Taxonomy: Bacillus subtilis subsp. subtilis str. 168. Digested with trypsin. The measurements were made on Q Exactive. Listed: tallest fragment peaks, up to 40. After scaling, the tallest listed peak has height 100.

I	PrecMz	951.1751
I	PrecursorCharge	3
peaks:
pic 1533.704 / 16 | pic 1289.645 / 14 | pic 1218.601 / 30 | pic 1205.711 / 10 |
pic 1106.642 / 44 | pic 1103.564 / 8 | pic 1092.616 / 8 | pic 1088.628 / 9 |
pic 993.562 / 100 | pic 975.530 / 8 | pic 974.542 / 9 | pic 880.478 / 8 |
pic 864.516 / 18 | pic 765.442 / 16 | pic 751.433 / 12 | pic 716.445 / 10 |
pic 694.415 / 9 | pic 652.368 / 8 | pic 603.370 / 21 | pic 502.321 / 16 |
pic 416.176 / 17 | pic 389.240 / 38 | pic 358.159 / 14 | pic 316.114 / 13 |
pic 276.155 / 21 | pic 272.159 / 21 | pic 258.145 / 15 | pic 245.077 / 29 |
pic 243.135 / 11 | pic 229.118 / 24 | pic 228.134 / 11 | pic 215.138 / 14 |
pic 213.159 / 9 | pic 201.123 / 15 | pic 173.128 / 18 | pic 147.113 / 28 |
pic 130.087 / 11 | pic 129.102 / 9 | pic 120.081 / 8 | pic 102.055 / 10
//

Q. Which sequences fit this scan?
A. IPLEQLAVELVIDEADEEELTILEK, probability 99%

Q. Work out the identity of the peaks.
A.
- 147.113: y1
- 276.155: y2
- 389.240: y3
- 502.321: y4
- 603.370: y5
- 716.445: y6
- 974.542: y8
- 1103.564: y9
- 1218.601: y10
- 1289.645: y11
- 1533.704: y13
- 694.415: b6
- 765.442: b7
- 864.516: b8
- 993.562: b9
- 1106.642: b10
- 1205.711: b11
- 129.102: y1-18
- 130.087: y1-17
- 258.145: y2-18
- 1088.628: b10-18
- 201.123: internal VE-28
- 213.159: internal LV
- 215.138: internal LT
- 229.118: internal VE
- 243.135: internal LE
- 245.077: internal DE
- 316.114: internal DEA
- 358.159: internal IDE
- 652.368: internal PLEQLA
- 102.055: E immonium